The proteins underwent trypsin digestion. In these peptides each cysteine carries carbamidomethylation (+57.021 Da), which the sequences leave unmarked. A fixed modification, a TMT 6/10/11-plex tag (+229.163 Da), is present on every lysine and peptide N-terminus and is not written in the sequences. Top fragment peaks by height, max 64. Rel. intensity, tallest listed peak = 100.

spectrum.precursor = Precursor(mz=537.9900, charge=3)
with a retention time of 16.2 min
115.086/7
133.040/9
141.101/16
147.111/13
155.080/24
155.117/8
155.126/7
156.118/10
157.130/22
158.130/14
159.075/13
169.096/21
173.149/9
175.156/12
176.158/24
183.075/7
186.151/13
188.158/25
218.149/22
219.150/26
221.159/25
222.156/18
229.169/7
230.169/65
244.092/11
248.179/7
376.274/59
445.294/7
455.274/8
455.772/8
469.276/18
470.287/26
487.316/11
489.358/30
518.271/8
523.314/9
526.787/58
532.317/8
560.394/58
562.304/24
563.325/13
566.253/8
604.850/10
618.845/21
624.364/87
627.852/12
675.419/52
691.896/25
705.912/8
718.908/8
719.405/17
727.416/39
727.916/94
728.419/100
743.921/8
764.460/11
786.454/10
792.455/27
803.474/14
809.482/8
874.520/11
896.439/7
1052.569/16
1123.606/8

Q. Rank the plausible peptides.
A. TRPGPAQDAIK - high, 99%

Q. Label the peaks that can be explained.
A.
m/z 141.10: int(PA-CO)
m/z 155.08: int(PG)
m/z 169.10: int(PA)
m/z 230.17: cleaved tag
m/z 244.09: int(QD)
m/z 376.27: y1
m/z 469.28: b7^2+
m/z 470.29: b2-NH3
m/z 487.32: b2
m/z 489.36: y2
m/z 518.27: b8-NH3^2+
m/z 526.79: b8^2+
m/z 532.32: prec-NH3^3+
m/z 560.39: y3
m/z 562.30: b9^2+
m/z 563.33: y9^2+
m/z 566.25: int(PGPAQD)
m/z 618.85: b10^2+
m/z 624.36: b4-NH3
m/z 675.42: y4
m/z 786.45: y5-NH3
m/z 792.46: b6-NH3
m/z 803.47: y5
m/z 809.48: b6
m/z 874.52: y6
m/z 1052.57: b8
m/z 1123.61: b9

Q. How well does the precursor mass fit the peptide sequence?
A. The expected m/z is 537.9909, making the error -1.7 ppm.